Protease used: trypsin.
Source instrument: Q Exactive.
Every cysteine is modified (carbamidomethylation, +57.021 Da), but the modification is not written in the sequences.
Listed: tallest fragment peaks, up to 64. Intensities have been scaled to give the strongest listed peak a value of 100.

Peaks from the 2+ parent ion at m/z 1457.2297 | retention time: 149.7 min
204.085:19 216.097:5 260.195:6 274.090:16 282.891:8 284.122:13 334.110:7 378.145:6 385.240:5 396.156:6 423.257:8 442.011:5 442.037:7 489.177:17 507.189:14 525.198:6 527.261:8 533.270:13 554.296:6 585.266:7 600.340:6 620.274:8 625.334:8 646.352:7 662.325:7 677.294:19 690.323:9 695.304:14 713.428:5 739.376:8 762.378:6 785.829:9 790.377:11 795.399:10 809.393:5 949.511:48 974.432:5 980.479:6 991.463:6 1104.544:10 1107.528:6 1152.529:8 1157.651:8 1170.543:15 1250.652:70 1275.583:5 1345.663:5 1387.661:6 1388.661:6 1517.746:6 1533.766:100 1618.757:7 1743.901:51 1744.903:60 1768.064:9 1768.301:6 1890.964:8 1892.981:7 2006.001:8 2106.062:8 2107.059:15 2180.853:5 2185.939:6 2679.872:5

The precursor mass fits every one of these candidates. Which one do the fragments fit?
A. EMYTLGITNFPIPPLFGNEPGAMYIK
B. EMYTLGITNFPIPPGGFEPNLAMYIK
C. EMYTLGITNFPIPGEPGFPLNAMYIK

C, namely EMYTLGITNFPIPGEPGFPLNAMYIK. Matched b and y ions stand at 12 for A, 12 for B and 14 for C.

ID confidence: 99%
Peak assignments:
216.097  TN internal
260.195  y2
284.122  PGE internal
385.240  TLGI internal
396.156  a3
423.257  y3
507.189  b4-H2O
525.198  b4
527.261  PLNAM internal
554.296  y4
585.266  PGEPGF internal
620.274  b5-H2O
625.334  y5
677.294  b6-H2O
690.323  PLNAMY internal
695.304  b6
739.376  y6
790.377  b7-H2O
949.511  y8
1152.529  b10-H2O
1170.543  b10
1250.652  y11
1533.766  y14
1743.901  y16
1744.903  y16 13C
1890.964  y17
2106.062  y19
2107.059  y19 13C